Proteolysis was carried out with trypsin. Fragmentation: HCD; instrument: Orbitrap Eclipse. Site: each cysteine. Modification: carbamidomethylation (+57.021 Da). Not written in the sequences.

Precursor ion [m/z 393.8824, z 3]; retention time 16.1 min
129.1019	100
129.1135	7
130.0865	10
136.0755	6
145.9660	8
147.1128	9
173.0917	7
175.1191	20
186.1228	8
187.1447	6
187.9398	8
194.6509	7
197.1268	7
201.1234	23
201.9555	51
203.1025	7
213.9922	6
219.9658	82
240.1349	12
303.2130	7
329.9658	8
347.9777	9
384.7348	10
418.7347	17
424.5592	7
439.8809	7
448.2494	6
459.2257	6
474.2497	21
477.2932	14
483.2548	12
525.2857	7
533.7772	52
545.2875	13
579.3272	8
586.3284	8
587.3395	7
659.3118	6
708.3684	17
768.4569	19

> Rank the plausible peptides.
ITEKEFEKR (confident, 99%)

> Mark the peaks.
imm. R 129.1135
y1+ 175.1191
a2+ 187.1447
b2-H2O+ 197.1268
y2+ 303.2130
y6++ 418.7347
y7-H2O++ 474.2497
y7++ 483.2548
y8++ 533.7772
y4+ 579.3272
y5+ 708.3684